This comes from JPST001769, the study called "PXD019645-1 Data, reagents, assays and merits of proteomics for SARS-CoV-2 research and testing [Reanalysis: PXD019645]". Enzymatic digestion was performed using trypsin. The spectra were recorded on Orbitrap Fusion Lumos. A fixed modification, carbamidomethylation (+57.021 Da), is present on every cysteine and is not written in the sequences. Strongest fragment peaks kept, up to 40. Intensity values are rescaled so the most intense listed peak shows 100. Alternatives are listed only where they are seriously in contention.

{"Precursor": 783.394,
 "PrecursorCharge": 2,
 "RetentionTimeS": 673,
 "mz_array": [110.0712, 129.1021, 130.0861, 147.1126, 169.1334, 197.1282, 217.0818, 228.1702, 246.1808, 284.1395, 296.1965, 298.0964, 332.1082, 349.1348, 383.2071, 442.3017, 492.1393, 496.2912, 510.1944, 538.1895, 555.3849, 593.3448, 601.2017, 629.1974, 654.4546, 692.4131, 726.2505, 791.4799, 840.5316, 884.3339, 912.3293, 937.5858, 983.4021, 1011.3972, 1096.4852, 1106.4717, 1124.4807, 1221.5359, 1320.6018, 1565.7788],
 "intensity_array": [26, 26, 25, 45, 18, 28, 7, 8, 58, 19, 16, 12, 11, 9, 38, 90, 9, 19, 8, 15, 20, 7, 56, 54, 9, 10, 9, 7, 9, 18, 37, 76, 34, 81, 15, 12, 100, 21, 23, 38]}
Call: TDDCHPWVLPVVK, secure, 99%
PTMs: only the fixed ones | Calculated mass: 1564.7708 Da | Share of listed intensity explained: 97% | Cleavages seen: 11 of 12 | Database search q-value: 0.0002 | Precursor neutral mass: 1564.773 Da | Order not fixed by the main ion series: T1-D2
Peak labels: [(1124.4807, "b9"), (442.3017, "y4"), (1011.3972, "b8"), (937.5858, "y8"), (246.1808, "y2"), (601.2017, "a5"), (629.1974, "b5"), (147.1126, "y1"), (383.2071, "int(PWV)"), (1565.7788, "precursor"), (912.3293, "b7"), (983.4021, "a8"), (197.1282, "int(PV)"), (129.1021, "y1-H2O"), (110.0712, "H immonium"), (130.0861, "y1-NH3"), (1320.6018, "b11"), (1221.5359, "b10"), (555.3849, "y5"), (496.2912, "int(PWVL)"), (284.1395, "int(PW)"), (884.3339, "a7"), (169.1334, "int(PV-CO)"), (296.1965, "int(PVV)"), (1096.4852, "a9"), (1106.4717, "b9-H2O"), (298.0964, "int(CH)"), (332.1082, "b3"), (692.4131, "int(PWVLPV)"), (726.2505, "b6"), (840.5316, "y7"), (492.1393, "b4"), (654.4546, "y6"), (228.1702, "y2-H2O"), (217.0818, "b2"), (593.3448, "int(PWVLP)")]